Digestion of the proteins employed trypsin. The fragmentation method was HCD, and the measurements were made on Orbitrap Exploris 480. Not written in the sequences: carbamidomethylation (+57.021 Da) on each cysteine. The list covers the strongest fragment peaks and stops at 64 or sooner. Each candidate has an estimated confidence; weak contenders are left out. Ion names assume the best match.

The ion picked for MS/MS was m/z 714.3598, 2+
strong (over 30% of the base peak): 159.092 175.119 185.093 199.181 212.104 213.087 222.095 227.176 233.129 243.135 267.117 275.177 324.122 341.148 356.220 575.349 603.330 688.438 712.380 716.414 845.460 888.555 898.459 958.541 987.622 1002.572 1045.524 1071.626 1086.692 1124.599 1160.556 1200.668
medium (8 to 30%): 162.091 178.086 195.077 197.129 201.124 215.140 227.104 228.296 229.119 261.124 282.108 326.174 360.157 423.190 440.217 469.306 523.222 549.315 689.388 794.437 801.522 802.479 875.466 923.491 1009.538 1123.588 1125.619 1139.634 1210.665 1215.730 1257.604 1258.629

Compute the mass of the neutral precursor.
Taking the proton mass 1.00728 off the m/z and then multiplying by 2 gives 1426.705 Da.

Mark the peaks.
175.119 is y1 +R | 549.315 is y4 +NIF | 712.380 is y5 +Y | 898.459 is y6 +W | 1045.524 is y7 +F | 1160.556 is y8 +D | 1257.604 is y9 +P | 159.092 is Imm-W

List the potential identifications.
GIPDFWYNIFR (confidence 0.99)

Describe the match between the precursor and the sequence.
The deviation from the calculated m/z of 714.3590 is +1.2 ppm.

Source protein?
Nucleosome assembly protein (692892, A0A8R2DN66), residues 228 to 238.

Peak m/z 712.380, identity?
m/z 712.380 represents y5, namely the last 5 residues (YNIFR), charge 1+.